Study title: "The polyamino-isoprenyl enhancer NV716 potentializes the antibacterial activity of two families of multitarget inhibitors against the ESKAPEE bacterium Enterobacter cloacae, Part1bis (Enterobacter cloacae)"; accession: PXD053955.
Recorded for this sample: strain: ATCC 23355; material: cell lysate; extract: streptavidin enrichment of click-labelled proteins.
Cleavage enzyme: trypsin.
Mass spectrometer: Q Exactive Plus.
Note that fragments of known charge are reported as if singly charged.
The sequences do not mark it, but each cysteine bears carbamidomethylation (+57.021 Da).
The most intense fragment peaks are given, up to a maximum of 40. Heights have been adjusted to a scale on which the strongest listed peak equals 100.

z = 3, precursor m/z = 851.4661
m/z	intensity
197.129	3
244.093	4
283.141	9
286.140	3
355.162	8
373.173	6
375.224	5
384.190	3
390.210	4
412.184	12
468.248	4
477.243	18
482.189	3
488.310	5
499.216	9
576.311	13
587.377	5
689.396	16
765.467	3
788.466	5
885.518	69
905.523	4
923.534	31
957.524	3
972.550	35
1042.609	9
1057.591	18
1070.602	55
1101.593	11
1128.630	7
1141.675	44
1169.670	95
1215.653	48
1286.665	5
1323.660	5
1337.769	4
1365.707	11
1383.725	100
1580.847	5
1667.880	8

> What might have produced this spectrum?
LVLRPGESAFVPANESPVLVSGTGR [99%]

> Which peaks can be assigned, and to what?
| m/z | ion |
|---|---|
| 197.129 | VP internal |
| 244.093 | NE internal |
| 283.141 | PAN internal |
| 390.210 | y4 |
| 412.184 | PANE internal |
| 477.243 | y5 |
| 499.216 | PANES internal |
| 576.311 | y6 |
| 689.396 | y7 |
| 765.467 | b7 |
| 788.466 | y8 |
| 885.518 | y9 |
| 905.523 | b9-H2O |
| 923.534 | b9 |
| 972.550 | y10 |
| 1042.609 | a10 |
| 1070.602 | b10 |
| 1101.593 | y11 |
| 1141.675 | a11 |
| 1169.670 | b11 |
| 1286.665 | y13 |
| 1337.769 | b13 |
| 1365.707 | y14-H2O |
| 1383.725 | y14 |
| 1580.847 | b15 |
| 1667.880 | b16 |

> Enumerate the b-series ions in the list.
b7, b9, b10, b11, b13, b15 and b16.

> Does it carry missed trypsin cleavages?
None present.